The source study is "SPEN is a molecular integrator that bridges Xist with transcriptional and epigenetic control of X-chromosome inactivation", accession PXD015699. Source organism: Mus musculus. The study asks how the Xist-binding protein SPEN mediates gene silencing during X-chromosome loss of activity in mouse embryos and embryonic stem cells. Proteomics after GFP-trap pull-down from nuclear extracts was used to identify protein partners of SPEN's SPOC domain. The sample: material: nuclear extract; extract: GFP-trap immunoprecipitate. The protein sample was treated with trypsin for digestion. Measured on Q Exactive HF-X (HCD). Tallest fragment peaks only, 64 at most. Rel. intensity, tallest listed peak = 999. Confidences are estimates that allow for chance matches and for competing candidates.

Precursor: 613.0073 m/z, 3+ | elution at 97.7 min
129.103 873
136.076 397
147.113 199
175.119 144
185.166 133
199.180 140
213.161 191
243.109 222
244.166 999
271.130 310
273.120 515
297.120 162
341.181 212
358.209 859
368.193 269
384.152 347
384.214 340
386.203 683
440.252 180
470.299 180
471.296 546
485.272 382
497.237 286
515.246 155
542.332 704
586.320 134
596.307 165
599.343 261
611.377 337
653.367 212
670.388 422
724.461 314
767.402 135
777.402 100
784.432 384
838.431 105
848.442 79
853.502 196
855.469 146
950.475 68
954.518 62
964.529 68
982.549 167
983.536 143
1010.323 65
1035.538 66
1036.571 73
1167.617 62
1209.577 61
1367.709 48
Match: (+27.99)-ELIKVLEEANQAINPK, probability 80%; something else, probability 20%
Fragment annotation:
129.103 873 y1-H2O+
136.076 397 ?
147.113 199 y1+
175.119 144 ?
185.166 133 int(VL-CO)
199.180 140 ?
213.161 191 int(VL)
243.109 222 int(NQ)
244.166 999 y2+
271.130 310 b2+
273.120 515 ?
297.120 162 ?
341.181 212 y3-NH3+
358.209 859 y3+
368.193 269 ?
384.152 347 ?
384.214 340 b3+
386.203 683 ?
440.252 180 ?
470.299 180 int(KVLE)
471.296 546 y4+
485.272 382 y13+++
497.237 286 ?
515.246 155 ?
542.332 704 y5+
586.320 134 ?
596.307 165 ?
599.343 261 ?
611.377 337 b5+
653.367 212 y6-NH3+
670.388 422 y6+
724.461 314 b6+
767.402 135 y7-NH3+
777.402 100 ?
784.432 384 y7+
838.431 105 ?
848.442 79 ?
853.502 196 b7+
855.469 146 y8+
950.475 68 ?
954.518 62 ?
964.529 68 b8-H2O+
982.549 167 b8+
983.536 143 ?
1010.323 65 ?
1035.538 66 ?
1036.571 73 ?
1167.617 62 b10+
1209.577 61 ?
1367.709 48 ?